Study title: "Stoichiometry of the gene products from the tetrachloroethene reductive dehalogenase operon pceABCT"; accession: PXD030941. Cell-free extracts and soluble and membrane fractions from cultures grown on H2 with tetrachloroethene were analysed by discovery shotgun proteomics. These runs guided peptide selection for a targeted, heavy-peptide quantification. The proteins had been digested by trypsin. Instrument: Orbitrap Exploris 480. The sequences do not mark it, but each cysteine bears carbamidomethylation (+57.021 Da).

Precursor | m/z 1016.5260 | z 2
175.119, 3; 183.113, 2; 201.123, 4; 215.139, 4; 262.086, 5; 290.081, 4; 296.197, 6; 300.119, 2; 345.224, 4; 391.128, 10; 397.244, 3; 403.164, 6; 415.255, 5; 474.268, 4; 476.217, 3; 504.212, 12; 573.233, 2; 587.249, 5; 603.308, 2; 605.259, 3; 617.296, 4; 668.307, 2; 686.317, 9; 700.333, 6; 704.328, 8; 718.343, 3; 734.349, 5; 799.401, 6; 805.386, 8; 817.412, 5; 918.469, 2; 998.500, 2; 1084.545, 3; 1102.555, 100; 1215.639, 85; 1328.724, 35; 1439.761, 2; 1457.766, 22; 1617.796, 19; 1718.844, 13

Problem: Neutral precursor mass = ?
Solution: Using (m/z − 1.00728) × 2, the mass is 2031.037 Da.

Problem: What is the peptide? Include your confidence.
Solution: {"VTITCEIISPIAMEEGLR": 0.99}

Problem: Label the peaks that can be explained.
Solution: 175.119 y1, 183.113 b2-H2O, 201.123 b2, 215.139 internal TI, 262.086 internal TC, 290.081 internal CE, 296.197 b3-H2O, 345.224 y3, 391.128 internal TCE, 397.244 b4-H2O, 403.164 internal CEI, 415.255 b4, 474.268 y4, 476.217 internal TITC, 504.212 internal ITCE, 603.308 y5, 686.317 b6-H2O, 704.328 b6, 734.349 y6, 799.401 b7-H2O, 805.386 y7, 817.412 b7, 918.469 y8, 998.500 y9-NH3, 1084.545 y10-H2O, 1102.555 y10, 1215.639 y11, 1328.724 y12, 1439.761 y13-H2O, 1457.766 y13, 1617.796 y14, 1718.844 y15

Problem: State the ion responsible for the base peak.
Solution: The peak at m/z 1102.555 is y10: the last 10 residues (SPIAMEEGLR), charge 1+.